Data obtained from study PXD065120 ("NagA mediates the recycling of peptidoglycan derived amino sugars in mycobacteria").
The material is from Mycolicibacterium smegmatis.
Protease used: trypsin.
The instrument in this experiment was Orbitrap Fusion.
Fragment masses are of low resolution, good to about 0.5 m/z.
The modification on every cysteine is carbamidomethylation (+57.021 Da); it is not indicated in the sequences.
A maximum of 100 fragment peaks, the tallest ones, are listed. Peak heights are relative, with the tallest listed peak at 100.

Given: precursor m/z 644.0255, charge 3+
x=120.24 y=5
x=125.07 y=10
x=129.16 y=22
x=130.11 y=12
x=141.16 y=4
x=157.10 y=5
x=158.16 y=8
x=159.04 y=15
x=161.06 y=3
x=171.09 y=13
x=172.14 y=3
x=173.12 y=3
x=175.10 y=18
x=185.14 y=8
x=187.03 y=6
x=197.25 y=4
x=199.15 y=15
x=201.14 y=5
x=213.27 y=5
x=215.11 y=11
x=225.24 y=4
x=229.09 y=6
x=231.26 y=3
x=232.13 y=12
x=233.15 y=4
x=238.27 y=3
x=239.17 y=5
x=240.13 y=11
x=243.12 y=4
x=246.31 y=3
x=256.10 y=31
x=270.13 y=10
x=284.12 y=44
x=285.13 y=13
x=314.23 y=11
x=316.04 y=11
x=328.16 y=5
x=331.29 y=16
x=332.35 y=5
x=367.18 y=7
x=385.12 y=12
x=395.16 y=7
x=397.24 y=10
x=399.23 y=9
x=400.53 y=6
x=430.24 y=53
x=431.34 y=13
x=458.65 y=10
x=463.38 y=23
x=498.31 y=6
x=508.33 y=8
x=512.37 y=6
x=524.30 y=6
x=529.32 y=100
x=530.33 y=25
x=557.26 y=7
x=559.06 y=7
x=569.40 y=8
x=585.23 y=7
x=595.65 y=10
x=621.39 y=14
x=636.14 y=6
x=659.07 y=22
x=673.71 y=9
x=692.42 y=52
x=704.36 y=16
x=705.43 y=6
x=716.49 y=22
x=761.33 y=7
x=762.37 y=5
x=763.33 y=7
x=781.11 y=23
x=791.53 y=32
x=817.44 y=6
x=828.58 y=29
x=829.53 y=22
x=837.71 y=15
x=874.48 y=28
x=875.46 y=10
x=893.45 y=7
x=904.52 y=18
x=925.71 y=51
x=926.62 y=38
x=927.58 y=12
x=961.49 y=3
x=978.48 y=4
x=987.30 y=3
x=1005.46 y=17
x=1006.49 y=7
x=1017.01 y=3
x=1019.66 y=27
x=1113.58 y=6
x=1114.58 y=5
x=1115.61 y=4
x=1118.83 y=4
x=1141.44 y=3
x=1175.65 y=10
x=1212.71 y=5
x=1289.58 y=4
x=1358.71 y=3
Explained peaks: y1 +R (175.10), y2 +G (232.13), y3 +V (331.29), y4 +V (430.24), y5 +V (529.32), y7 +WI (828.58), y8 +P (925.71), y8^2 (463.38), y10 +GM (1113.58), y10^2 (557.26), b6 (704.36), b7 +L (817.44), b8 +G (874.48), b9 +M (1005.46), y1-H2O (157.10), y1-NH3 (158.16), y2-NH3 (215.11), y3-NH3 (314.23), y5-NH3 (512.37), b12-H2O^2 (692.42), b14-H2O^2 (791.53), immonium W (159.04), y4 iso1 (431.34), y5 iso1 (530.33), b6 iso1 (705.43), b8 iso1 (875.46), y8 iso1 (926.62), b9 iso1 (1006.49), y10 iso1 (1114.58)
Assignment: FKDAELLGMPWIVVVGR
Match confidence: 0.99
Chemical formula: C91H144N22O22S; Calculated monoisotopic mass: 1929.0546 Da; Precursor error: +0.0 ppm; Intensity explained: 49%; Organism: Mycolicibacterium smegmatis; Measured neutral mass: 1929.055 Da; Residues the ladder does not order: F1-L6, W11-I12